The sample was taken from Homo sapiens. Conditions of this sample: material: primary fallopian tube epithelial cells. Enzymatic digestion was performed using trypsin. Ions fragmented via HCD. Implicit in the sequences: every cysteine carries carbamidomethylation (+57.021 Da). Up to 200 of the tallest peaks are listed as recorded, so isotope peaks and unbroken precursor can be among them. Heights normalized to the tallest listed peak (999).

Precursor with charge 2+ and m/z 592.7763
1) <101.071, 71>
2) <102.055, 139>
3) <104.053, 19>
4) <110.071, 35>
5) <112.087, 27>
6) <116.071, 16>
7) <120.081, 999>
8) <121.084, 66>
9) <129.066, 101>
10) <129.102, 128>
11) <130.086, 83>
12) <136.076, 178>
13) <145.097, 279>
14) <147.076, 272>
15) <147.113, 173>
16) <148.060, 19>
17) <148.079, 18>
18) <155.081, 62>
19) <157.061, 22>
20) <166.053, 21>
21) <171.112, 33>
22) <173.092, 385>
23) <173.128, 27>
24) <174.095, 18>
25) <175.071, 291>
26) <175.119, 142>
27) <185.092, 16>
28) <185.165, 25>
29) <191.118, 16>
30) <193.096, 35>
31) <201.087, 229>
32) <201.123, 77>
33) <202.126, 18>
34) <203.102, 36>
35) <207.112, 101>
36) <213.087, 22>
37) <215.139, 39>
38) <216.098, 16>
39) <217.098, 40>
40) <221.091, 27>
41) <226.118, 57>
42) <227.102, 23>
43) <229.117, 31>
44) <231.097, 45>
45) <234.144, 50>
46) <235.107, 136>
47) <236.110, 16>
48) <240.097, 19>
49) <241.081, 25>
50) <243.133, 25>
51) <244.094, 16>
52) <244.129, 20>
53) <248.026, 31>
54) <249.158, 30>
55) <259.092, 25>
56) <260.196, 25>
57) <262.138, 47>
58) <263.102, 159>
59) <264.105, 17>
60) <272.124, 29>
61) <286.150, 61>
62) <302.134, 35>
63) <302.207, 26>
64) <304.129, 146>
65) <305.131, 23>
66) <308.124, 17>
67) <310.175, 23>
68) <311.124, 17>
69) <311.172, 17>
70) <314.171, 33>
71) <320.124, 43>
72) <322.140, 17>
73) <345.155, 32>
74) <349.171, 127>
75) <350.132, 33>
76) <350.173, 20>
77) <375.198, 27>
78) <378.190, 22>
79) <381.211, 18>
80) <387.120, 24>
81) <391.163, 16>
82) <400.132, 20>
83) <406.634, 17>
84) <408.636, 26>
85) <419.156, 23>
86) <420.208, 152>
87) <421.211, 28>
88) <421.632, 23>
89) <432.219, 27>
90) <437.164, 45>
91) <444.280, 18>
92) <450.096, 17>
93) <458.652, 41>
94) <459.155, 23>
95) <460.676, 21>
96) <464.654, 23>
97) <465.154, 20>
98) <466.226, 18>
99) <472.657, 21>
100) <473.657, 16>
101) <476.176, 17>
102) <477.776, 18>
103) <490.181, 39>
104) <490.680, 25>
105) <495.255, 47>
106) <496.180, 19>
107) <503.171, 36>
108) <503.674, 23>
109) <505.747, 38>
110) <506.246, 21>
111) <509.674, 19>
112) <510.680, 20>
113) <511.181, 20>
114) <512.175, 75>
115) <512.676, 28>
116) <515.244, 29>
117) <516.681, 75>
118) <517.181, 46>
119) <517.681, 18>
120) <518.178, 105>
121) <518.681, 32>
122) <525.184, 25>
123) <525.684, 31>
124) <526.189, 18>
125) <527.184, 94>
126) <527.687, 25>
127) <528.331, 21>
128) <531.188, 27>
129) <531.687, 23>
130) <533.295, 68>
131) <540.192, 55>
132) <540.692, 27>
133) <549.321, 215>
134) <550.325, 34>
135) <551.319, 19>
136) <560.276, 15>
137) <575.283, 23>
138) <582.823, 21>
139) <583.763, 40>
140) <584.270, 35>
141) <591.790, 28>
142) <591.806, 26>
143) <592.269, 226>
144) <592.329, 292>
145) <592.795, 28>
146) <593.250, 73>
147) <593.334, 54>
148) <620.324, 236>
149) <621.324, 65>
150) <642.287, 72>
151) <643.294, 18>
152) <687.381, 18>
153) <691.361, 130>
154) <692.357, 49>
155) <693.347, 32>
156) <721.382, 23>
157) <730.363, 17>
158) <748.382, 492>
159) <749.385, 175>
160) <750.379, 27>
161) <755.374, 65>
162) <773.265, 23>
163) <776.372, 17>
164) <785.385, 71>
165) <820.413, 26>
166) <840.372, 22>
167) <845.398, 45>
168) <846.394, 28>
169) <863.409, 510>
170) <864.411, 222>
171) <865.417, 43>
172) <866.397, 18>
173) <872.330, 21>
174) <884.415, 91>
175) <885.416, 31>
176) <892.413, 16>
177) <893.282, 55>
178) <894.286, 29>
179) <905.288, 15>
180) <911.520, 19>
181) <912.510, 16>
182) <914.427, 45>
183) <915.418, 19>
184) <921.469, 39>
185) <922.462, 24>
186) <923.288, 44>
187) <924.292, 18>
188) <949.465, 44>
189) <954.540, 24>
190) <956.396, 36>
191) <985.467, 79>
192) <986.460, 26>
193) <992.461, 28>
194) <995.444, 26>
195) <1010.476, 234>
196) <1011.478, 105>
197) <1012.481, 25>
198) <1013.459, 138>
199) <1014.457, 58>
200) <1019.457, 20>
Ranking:
- SSFDGASLASDK [confident, 99%]
Formula: C49H77N13O21
Calculated monoisotopic mass: 1183.5357 Da
Cleavages seen: 10 of 11
From protein: GRAM domain-containing protein 2B (GRAMD2B, Q96HH9)
Species: Homo sapiens
Stretches of unproven order: none
Annotated peaks: 147.11 [y1] | 262.14 [y2] | 349.17 [y3] | 420.21 [y4] | 533.30 [y5] | 620.32 [y6] | 691.36 [y7] | 748.38 [y8] | 863.41 [y9] | 1010.48 [y10] | 505.75 [y10 2+] | 175.07 [b2] | 322.14 [b3] | 437.16 [b4] | 129.10 [y1-H2O] | 130.09 [y1-NH3] | 244.13 [y2-H2O] | 845.40 [y9-H2O] | 992.46 [y10-H2O] | 157.06 [b2-H2O] | 304.13 [b3-H2O] | 419.16 [b4-H2O] | 476.18 [b5-H2O] | 147.08 [a2] | 583.76 [p-H2O 2+] | 101.07 [int GA-CO] | 129.07 [int GA] | 173.13 [int SL-CO] | 201.12 [int SL] | 207.11 [int SF-CO] | 216.10 [int GAS] | 217.10 [int SF-H2O] | 235.11 [int SF] | 244.09 [int DGA] | 263.10 [int FD] | 320.12 [int FDG] | 350.13 [int SFD] | 391.16 [int FDGA] | 120.08 [Imm-F] | 121.08 [Imm-F 13C] | 148.08 [a2 13C] | 202.13 [int SL 13C] | 236.11 [int SF 13C] | 264.11 [int FD 13C] | 305.13 [b3-H2O 13C] | 350.17 [y3 13C] | 421.21 [y4 13C] | 506.25 [y10 2+ 13C] | 584.27 [p-H2O 2+ 13C] | 621.32 [y6 13C] | 749.39 [y8 13C] | 846.39 [y9-H2O 13C] | 864.41 [y9 13C] | 865.42 [y9 13C2] | 1011.48 [y10 13C] | 1012.48 [y10 13C2]